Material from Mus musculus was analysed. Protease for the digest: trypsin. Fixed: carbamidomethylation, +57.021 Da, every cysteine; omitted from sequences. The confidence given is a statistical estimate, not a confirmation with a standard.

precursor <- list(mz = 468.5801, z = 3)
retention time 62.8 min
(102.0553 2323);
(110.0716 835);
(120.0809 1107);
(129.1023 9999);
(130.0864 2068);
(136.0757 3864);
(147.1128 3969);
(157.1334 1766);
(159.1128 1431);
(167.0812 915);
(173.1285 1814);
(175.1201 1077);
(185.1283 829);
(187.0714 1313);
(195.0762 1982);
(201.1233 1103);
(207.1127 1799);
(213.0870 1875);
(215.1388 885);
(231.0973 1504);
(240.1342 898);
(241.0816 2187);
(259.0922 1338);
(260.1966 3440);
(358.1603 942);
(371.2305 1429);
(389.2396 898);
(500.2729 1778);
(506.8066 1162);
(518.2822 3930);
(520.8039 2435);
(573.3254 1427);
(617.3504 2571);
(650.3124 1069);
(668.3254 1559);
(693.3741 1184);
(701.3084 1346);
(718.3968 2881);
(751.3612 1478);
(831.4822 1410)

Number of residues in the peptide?
The peptide has 12 residues.

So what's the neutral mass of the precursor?
1402.718 Da, which is the difference m/z − 1.00728 multiplied by 3.

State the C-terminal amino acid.
That is lysine (K).

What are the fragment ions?
102.0553: a1
129.1023: y1-H2O
130.0864: y1-NH3
147.1128: y1
173.1285: internal TV-CO
187.0714: internal EG
201.1233: internal TV
215.1388: internal LT
231.0973: a2
241.0816: b2-H2O
259.0922: b2
260.1966: y2
358.1603: internal VEE
371.2305: y3-H2O
389.2396: y3
500.2729: y4-H2O
518.2822: y4
573.3254: y10²⁺
617.3504: y5
668.3254: b6-H2O
718.3968: y6
831.4822: y7

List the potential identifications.
EEGEKLTVEELK, probability 0.99

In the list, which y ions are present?
y1, y2, y3, y4, y5, y6, y7 and y10.